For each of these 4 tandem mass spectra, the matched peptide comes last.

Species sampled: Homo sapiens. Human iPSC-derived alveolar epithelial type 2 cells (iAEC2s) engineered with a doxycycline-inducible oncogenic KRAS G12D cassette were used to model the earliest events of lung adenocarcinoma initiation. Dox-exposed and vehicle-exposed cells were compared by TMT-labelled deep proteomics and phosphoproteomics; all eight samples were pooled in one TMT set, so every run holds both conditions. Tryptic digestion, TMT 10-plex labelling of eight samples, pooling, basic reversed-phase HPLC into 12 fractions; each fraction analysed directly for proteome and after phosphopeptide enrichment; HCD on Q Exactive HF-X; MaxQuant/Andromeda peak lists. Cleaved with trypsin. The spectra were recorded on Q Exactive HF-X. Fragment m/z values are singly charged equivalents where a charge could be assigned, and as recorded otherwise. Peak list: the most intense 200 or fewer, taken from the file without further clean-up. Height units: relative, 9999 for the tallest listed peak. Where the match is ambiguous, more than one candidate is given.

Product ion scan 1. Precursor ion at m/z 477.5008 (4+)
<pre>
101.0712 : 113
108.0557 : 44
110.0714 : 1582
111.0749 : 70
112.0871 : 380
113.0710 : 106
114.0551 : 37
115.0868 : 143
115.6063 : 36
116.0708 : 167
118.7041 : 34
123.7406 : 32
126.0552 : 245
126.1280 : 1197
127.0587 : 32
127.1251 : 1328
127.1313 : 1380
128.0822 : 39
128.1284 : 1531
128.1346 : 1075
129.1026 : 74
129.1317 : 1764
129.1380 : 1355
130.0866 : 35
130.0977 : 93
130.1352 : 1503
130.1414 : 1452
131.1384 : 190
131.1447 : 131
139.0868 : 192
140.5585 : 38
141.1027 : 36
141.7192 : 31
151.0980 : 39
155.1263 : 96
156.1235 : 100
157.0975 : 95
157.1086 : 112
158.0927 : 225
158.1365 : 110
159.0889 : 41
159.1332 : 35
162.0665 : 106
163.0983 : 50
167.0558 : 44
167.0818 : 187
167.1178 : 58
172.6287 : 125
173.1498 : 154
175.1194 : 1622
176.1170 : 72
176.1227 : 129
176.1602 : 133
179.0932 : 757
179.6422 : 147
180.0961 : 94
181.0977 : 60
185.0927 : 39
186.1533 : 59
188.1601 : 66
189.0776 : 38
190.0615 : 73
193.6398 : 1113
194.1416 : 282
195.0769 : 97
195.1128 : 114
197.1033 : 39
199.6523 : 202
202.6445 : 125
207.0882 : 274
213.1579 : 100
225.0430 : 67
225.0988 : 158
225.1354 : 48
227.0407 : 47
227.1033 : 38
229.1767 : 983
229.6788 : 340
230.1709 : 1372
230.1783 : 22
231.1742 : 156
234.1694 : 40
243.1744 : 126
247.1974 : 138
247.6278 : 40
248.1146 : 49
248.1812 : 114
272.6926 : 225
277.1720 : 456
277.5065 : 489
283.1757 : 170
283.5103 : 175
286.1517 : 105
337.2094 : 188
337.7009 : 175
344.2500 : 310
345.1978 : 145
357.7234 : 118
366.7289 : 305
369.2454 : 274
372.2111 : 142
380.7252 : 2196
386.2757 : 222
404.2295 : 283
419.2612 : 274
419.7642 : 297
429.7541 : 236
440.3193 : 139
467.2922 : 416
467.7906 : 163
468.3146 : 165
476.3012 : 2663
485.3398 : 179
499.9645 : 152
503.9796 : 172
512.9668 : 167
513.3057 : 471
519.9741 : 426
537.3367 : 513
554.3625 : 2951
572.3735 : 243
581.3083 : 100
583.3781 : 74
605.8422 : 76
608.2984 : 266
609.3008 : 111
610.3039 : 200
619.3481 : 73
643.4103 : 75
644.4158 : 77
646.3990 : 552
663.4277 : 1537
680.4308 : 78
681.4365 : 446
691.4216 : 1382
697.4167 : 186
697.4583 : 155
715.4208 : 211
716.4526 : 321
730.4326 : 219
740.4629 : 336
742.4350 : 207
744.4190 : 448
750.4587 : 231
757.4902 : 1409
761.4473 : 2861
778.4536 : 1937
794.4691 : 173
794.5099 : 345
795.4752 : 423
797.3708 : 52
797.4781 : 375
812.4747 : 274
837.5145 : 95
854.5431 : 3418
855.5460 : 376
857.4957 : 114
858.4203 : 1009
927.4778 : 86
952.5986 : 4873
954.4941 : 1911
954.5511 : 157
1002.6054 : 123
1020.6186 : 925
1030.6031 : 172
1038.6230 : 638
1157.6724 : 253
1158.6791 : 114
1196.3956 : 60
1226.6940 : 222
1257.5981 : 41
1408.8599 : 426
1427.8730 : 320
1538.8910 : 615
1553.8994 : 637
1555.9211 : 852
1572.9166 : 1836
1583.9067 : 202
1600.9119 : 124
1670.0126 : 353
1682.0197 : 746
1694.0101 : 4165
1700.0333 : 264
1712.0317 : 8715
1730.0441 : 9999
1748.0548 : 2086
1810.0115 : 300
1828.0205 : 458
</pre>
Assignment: (+229.16)-RVS(+79.97)HS(+79.97)PPPK(+229.16)QR
P(correct): 0.99
Not ruled out: none in contention
Assignments: 101.0712 is imm(Q), 110.0714 is imm(H), 111.0749 is imm(H) M+1, 112.0871 is imm(R-NH3), 126.1280 is tag reporter, 127.1251 is tag reporter, 127.1313 is tag reporter, 128.1284 is tag reporter, 128.1346 is tag reporter, 129.1317 is tag reporter, 129.1380 is tag reporter, 130.1352 is tag reporter, 130.1414 is tag reporter, 131.1384 is tag reporter, 131.1447 is tag reporter, 157.1086 is y1-H2O, 158.0927 is y1-NH3, 175.1194 is y1, 176.1227 is y1 M+1, 193.6398 is b1 2+, 194.1416 is b1 2+ M+1, 230.1709 is whole tag, 231.1742 is whole tag M+1, 234.1694 is b2-H2O 2+, 243.1744 is b2 2+, 286.1517 is y2-NH3, 386.2757 is b1, 419.2612 is y5-NH3 2+, 419.7642 is y5-NH3 2+ M+1, 468.3146 is b2-NH3, 485.3398 is b2, 554.3625 is b3-H3PO4, 583.3781 is int(PK(+229.16)Q), 643.4103 is y3-NH3, 680.4308 is int(PPK(+229.16)Q), 691.4216 is b4-H3PO4, 740.4629 is y4-NH3, 757.4902 is y4, 837.5145 is y5-NH3, 854.5431 is y5, 855.5460 is y5 M+1, 858.4203 is b5-H3PO4, 1020.6186 is y7-H3PO4, 1157.6724 is y8-H3PO4, 1158.6791 is y8-H3PO4 M+1

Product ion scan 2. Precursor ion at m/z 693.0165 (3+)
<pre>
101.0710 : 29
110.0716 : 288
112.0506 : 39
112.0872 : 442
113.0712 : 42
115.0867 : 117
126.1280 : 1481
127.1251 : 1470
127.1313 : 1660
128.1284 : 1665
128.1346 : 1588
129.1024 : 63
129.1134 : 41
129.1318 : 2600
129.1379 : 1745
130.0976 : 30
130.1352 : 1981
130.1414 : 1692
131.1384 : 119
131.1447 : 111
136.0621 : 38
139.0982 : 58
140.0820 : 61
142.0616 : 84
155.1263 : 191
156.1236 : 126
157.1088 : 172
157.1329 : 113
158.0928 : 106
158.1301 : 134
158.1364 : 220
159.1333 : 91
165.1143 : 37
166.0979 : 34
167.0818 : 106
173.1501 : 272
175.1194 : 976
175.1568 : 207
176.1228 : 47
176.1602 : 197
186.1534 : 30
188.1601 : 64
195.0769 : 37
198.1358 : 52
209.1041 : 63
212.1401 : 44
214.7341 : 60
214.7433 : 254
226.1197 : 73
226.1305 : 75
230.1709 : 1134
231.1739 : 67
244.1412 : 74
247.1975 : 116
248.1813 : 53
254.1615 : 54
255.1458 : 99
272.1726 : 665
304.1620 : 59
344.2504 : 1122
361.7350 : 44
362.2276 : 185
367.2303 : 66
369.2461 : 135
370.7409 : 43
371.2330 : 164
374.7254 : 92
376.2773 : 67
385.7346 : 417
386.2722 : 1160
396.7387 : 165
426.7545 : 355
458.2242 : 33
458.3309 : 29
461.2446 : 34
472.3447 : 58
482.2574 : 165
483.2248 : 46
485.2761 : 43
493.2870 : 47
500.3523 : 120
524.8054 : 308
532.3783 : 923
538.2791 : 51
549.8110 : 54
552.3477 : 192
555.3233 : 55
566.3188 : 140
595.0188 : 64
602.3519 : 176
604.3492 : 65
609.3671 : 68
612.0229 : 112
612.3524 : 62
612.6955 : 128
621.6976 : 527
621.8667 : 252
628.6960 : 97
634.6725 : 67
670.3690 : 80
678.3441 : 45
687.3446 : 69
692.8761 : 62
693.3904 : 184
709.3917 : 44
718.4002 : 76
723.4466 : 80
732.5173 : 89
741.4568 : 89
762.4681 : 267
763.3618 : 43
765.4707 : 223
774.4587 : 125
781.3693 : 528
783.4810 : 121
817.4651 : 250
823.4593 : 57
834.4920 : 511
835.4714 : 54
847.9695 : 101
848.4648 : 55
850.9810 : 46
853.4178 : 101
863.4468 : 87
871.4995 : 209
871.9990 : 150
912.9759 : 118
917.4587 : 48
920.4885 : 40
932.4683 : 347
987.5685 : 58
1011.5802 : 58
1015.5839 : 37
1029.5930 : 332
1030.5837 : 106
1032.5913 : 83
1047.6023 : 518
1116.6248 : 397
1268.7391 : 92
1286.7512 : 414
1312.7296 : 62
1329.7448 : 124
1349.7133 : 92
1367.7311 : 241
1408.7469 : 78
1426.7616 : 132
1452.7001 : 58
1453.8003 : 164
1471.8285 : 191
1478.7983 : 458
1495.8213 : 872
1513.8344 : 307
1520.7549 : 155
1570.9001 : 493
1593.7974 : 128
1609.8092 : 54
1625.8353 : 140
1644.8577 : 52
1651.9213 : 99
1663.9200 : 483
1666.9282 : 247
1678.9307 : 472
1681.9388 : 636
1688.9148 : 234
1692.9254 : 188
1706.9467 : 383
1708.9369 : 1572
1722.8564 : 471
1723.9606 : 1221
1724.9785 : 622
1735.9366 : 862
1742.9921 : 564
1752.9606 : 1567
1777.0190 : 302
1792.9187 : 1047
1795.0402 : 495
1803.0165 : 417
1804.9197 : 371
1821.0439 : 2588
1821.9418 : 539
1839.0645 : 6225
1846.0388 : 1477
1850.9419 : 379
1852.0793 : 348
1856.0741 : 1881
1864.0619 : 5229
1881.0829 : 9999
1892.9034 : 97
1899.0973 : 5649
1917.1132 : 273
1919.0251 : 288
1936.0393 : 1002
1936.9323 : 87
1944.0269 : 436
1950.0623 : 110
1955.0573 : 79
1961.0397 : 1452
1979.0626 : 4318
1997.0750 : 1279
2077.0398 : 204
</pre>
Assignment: (+229.16)-RPS(+79.97)GRS(+79.97)PTSTEK(+229.16)R
P(correct): 0.85
Not ruled out: none in contention
Assignments: 112.0872 is imm(R-NH3), 126.1280 is tag reporter, 127.1251 is tag reporter, 127.1313 is tag reporter, 128.1284 is tag reporter, 128.1346 is tag reporter, 129.1134 is imm(R), 129.1318 is tag reporter, 129.1379 is tag reporter, 130.1352 is tag reporter, 130.1414 is tag reporter, 131.1384 is tag reporter, 131.1447 is tag reporter, 157.1088 is y1-H2O, 158.0928 is y1-NH3, 175.1194 is y1, 176.1228 is y1 M+1, 230.1709 is whole tag, 231.1739 is whole tag M+1, 386.2722 is b1, 532.3783 is y2, 552.3477 is b3-H3PO4, 609.3671 is b4-H3PO4, 687.3446 is parent-NH3 3+, 762.4681 is y4, 765.4707 is b5-H3PO4, 863.4468 is b5, 932.4683 is b6-H3PO4, 1029.5930 is y7-H2O, 1030.5837 is y7-NH3, 1047.6023 is y7, 1116.6248 is y8-H3PO4, 1329.7448 is y10-H3PO4, 1593.7974 is y12-H3PO4, 2077.0398 is parent

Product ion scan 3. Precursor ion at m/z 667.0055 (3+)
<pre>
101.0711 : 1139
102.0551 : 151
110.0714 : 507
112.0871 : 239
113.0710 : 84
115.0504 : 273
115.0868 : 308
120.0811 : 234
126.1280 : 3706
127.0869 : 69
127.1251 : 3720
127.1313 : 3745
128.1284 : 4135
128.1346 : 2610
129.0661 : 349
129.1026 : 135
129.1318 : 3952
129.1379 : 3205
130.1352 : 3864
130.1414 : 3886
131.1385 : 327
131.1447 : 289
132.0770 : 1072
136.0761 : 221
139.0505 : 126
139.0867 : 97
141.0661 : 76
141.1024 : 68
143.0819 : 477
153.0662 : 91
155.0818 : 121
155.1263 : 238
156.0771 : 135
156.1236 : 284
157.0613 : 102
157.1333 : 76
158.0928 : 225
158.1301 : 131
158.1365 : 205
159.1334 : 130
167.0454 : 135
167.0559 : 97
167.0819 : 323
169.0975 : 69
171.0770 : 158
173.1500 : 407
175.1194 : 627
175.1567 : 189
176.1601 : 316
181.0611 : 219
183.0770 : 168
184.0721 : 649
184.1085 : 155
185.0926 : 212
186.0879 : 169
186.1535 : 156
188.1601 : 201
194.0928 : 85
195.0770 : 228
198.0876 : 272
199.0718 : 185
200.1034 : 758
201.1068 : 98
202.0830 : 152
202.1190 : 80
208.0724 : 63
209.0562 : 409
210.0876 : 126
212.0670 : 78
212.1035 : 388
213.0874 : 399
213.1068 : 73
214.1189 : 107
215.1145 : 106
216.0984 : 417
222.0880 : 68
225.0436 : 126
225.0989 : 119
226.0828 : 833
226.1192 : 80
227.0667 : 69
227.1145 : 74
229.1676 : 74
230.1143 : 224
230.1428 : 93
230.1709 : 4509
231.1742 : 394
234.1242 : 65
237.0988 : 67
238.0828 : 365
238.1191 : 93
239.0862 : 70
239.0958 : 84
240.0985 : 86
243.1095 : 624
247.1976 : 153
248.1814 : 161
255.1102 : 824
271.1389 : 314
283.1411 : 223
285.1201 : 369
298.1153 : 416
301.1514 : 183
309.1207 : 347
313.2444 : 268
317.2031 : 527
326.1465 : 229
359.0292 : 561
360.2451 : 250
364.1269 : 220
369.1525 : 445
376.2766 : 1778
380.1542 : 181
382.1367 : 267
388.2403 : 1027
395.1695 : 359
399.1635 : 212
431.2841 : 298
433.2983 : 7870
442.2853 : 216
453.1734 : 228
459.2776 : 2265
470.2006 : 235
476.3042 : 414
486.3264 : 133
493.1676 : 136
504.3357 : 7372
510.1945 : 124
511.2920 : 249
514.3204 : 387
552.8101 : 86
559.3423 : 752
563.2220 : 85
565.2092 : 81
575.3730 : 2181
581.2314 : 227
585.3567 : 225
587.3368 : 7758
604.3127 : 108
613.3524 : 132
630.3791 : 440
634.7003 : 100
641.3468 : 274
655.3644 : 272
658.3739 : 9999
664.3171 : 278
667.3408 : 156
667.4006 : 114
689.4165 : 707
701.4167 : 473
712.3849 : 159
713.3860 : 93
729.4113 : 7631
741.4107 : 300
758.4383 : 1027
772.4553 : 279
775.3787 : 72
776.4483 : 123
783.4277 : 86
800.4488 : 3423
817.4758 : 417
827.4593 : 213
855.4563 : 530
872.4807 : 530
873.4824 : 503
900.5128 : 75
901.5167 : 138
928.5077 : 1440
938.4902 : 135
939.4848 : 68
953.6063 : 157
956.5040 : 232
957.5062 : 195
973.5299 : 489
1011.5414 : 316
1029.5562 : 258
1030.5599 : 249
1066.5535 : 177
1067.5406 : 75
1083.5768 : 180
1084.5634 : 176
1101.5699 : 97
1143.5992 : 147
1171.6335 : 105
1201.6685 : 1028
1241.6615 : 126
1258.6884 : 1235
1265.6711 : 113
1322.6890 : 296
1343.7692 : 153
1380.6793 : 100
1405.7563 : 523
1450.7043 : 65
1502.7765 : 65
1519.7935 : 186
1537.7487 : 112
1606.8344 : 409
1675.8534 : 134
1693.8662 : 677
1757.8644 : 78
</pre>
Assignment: (+229.16)-SAAQAAAQTNS(+79.97)NAAGK(+229.16)
P(correct): 0.99
Not ruled out: none in contention
Assignments: 101.0711 is imm(Q), 115.0868 is int(AA-CO), 126.1280 is tag reporter, 127.1251 is tag reporter, 127.1313 is tag reporter, 128.1284 is tag reporter, 128.1346 is tag reporter, 129.0661 is int(AG), 129.1318 is tag reporter, 129.1379 is tag reporter, 130.1352 is tag reporter, 130.1414 is tag reporter, 131.1385 is tag reporter, 131.1447 is tag reporter, 143.0819 is int(AA), 158.0928 is int(NA-CO), 186.0879 is int(NA), 198.0876 is int(TN-H2O), 200.1034 is int(AQ), 201.1068 is int(AQ) M+1, 202.1190 is int(QT-CO), 212.1035 is int(QT-H2O), 213.1068 is int(QT-H2O) M+1, 214.1189 is int(AAA), 216.0984 is int(TN), 230.1143 is int(QT), 230.1709 is whole tag, 231.1742 is whole tag M+1, 271.1389 is int(AAQ), 283.1411 is int(AQT-H2O), 301.1514 is int(AQT), 317.2031 is b1, 360.2451 is a2, 376.2766 is y1, 388.2403 is b2, 431.2841 is a3, 433.2983 is y2, 459.2776 is b3, 486.3264 is y3-H2O, 504.3357 is y3, 559.3423 is a4, 575.3730 is y4, 587.3368 is b4, 630.3791 is a5, 641.3468 is b5-NH3, 658.3739 is b5, 689.4165 is y5, 701.4167 is a6, 712.3849 is b6-NH3, 713.3860 is b6-NH3 M+1, 729.4113 is b6, 758.4383 is y6-H3PO4, 772.4553 is a7, 783.4277 is b7-NH3, 800.4488 is b7, 872.4807 is y7-H3PO4, 873.4824 is y7-H3PO4 M+1, 900.5128 is a8, 928.5077 is b8, 973.5299 is y8-H3PO4, 1011.5414 is b9-H2O, 1029.5562 is b9, 1030.5599 is b9 M+1, 1143.5992 is b10

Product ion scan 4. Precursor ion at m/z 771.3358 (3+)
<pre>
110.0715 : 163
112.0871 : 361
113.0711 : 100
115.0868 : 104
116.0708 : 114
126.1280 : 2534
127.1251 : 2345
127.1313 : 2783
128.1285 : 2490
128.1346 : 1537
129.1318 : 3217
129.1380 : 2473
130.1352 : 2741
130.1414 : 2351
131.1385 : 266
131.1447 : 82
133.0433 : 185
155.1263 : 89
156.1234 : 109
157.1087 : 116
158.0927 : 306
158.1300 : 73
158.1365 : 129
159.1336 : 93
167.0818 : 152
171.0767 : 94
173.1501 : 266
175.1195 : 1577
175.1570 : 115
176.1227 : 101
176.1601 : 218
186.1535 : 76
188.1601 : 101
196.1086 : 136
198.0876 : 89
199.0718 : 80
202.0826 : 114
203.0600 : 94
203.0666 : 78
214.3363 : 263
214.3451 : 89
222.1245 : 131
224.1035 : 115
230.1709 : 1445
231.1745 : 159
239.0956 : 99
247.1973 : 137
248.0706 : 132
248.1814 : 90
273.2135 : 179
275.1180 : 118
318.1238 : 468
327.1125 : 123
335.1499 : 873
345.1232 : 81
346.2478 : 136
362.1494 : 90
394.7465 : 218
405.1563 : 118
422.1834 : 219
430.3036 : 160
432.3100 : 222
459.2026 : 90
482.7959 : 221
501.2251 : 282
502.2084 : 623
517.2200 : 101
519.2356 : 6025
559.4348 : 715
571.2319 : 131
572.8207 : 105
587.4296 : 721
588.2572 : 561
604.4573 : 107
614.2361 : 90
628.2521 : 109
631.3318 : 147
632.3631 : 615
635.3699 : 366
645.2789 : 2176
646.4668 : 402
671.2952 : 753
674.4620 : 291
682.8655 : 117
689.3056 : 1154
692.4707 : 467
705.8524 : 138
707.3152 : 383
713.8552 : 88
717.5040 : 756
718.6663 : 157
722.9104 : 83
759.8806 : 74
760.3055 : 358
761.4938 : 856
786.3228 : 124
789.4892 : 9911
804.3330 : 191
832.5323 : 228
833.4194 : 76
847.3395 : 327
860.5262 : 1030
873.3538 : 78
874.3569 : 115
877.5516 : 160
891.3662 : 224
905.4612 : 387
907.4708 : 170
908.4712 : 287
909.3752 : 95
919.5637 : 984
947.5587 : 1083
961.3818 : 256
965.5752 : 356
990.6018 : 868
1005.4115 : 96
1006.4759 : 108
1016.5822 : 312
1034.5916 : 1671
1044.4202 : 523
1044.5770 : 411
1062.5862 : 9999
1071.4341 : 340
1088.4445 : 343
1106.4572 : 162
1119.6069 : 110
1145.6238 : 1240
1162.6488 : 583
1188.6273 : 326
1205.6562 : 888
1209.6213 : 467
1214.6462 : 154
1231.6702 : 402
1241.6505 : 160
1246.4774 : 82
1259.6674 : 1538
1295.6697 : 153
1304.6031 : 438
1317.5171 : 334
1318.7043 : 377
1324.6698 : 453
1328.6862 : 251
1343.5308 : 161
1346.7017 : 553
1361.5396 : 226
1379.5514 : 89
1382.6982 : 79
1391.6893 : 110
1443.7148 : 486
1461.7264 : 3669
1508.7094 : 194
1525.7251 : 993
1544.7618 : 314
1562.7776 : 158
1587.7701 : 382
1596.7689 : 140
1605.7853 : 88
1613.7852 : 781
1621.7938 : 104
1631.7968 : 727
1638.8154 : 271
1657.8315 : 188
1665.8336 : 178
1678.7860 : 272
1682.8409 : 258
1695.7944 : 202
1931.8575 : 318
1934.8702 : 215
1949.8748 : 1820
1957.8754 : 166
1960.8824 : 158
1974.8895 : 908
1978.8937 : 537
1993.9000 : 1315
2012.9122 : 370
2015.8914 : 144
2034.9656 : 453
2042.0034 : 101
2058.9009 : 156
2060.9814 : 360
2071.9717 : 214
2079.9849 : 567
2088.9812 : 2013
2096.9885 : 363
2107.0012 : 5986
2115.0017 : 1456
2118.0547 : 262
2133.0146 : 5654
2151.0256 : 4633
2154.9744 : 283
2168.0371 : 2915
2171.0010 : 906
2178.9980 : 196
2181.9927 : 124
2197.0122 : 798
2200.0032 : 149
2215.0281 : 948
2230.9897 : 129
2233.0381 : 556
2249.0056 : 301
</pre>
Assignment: (+229.16)-K(+229.16)SDASDM(+15.99)NSDTS(+79.97)PSC(+57.02)R
P(correct): 0.95
Not ruled out: none in contention
Assignments: 112.0871 is imm(R-NH3), 126.1280 is tag reporter, 127.1251 is tag reporter, 127.1313 is tag reporter, 128.1285 is tag reporter, 128.1346 is tag reporter, 129.1318 is tag reporter, 129.1380 is tag reporter, 130.1352 is tag reporter, 130.1414 is tag reporter, 131.1385 is tag reporter, 131.1447 is tag reporter, 133.0433 is imm(C(cam)), 157.1087 is y1-H2O, 158.0927 is y1-NH3, 175.1195 is y1, 176.1227 is y1 M+1, 230.1709 is whole tag, 231.1745 is whole tag M+1, 318.1238 is y2-NH3, 327.1125 is int(PSC(+57.02)-H2O), 335.1499 is y2, 345.1232 is int(PSC(+57.02)), 405.1563 is y3-NH3, 422.1834 is y3, 501.2251 is y4-H2O, 502.2084 is y4-NH3, 519.2356 is y4, 559.4348 is a1, 587.4296 is b1, 588.2572 is y5-H3PO4, 646.4668 is a2, 674.4620 is b2, 689.3056 is y6-H3PO4, 705.8524 is b9 2+, 761.4938 is a3, 789.4892 is b3, 804.3330 is y7-H3PO4, 832.5323 is a4, 860.5262 is b4, 891.3662 is y8-H3PO4, 919.5637 is a5, 947.5587 is b5, 1005.4115 is y9-H3PO4, 1034.5916 is a6, 1044.5770 is b6-H2O, 1062.5862 is b6, 1145.6238 is b7-CH4SO, 1209.6213 is b7, 1259.6674 is b8-CH4SO, 1346.7017 is b9-CH4SO, 1461.7264 is b10-CH4SO, 1508.7094 is b10-NH3, 1525.7251 is b10, 1562.7776 is b11-CH4SO, 1695.7944 is b12-H3PO4